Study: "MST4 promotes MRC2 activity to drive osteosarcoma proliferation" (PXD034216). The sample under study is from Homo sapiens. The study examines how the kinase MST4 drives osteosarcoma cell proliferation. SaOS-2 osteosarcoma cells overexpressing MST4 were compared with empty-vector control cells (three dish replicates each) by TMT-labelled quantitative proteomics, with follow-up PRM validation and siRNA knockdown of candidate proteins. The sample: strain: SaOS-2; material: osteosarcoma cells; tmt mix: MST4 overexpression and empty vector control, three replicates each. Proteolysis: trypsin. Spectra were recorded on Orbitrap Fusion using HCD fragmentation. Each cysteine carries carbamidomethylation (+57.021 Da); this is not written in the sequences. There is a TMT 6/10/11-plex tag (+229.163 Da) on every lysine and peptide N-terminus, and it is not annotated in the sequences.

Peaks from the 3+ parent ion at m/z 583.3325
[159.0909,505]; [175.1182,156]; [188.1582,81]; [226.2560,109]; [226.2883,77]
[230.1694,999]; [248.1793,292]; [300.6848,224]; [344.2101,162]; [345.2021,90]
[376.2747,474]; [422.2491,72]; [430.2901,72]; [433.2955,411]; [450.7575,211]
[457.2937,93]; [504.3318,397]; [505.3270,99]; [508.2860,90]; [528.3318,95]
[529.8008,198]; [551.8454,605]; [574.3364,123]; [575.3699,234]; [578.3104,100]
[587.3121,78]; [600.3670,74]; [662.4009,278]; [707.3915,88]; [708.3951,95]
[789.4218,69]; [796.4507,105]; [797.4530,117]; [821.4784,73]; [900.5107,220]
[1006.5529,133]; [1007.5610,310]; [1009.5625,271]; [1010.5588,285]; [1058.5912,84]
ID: RVDATAGWSAAGK
Confidence in the match: firm, 99%
Modifications: only the fixed ones
Chemical formula: C71[13C]8H128N20[15N]2O22
Calculated monoisotopic mass: 1746.9783 Da
Precursor error: -1.5 ppm
Intensity explained: 52%
Bond coverage: 8 of 12
From protein: Cleavage and polyadenylation specificity factor subunit 1 (CPSF1, Q10570)
Residues: 423-435
Residues the ladder does not order: R1-D3, A4-A6
Fragment ions: intact tag 230.1694, immonium W 159.0909, y1 376.2747, y2 433.2955, y3 504.3318, y5 662.4009, y4 575.3699, b3++ 300.6848, b7 900.5107, b7++ 450.7575, b9-H2O++ 578.3104, b9++ 587.3121, b3 600.3670, b6++ 422.2491